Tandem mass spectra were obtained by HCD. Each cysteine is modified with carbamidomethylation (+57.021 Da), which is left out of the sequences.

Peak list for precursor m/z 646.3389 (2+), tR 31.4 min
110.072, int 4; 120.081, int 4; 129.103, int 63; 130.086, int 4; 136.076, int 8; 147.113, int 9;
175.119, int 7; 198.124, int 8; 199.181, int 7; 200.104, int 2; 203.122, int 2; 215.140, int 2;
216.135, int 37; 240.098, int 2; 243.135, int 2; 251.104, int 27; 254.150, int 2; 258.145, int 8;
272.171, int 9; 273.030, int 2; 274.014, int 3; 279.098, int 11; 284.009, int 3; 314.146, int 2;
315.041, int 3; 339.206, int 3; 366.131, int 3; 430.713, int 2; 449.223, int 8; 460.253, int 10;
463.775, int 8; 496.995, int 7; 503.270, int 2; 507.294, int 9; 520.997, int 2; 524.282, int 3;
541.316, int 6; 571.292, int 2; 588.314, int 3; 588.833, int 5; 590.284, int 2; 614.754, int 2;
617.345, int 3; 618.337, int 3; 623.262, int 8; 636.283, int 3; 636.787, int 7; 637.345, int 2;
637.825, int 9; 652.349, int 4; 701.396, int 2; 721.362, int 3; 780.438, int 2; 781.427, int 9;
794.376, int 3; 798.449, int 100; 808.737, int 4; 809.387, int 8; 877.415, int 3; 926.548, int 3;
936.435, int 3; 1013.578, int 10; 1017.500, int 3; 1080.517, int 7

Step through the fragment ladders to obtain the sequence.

The 2+ precursor ion, m/z 646.3389, has neutral mass 1290.663 Da.

y ladder from the C-terminus, baseline water + proton = 19.018:
y1 147.113: +128.095 = K
y ion 460.253: +313.140 = an unresolved gap
y ion 588.314: +128.061 = Q
y ion 701.396: +113.082 = L/I
y ion 798.449: +97.053 = P
y ion 926.548: +128.099 = K
y ion 1013.578: +87.030 = S
From the end of the y ladder to the whole peptide (MH+): 278.09 = tentatively D + Y, or F + M, or M + M(+15.99), order unknown

Stepping through the b ions from the N-terminus, beginning from a proton (1.007):
b2 279.098: +278.091 = tentatively D + Y, or F + M, or M + M(+15.99), order unknown
b3 366.131: +87.033 = S
b ion 1017.500: +651.369 = an unresolved gap
Last b ion to MH+ minus water: 256.16 = tentatively K + Q, order unknown

From b 1017.500, y 460.253 and the neutral mass: 185.08 = tentatively A + N, or G + Q, order unknown
From b 1017.500, y 147.113 and the neutral mass: 128.06 = Q

The steps fix (278.091 Da)SKPLQ(185.08 Da)QK, where a mass stands for residues that they leave open. Leu and Ile weigh the same, so both are written L.

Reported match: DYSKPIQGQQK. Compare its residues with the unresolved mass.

- DY: calculated 278.090, observed 278.091
- GQ: calculated 185.080, observed 185.08
Calculated mass 1290.657 Da; observed 1290.663 Da.

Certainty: very strong
Peaks accounted for: 798.449 is y7, 129.103 is y1-H2O, 216.135 is int. SK, 251.104 is a2, 279.098 is b2, 1013.578 is y9, 460.253 is y4, 781.427 is y7-NH3, 637.825 is prec-NH3^2, 507.294 is y9^2, 147.113 is y1, 136.076 is imm Y, 258.145 is y2-NH3, 198.124 is int. SK-H2O, 463.775 is y8^2, 130.086 is y1-NH3, 588.314 is y5, 339.206 is int. PIQ, 524.282 is int. PIQGQ, 1017.500 is b9, 926.548 is y8, 366.131 is b3, 701.396 is y6, 314.146 is int. QGQ, 571.292 is y5-NH3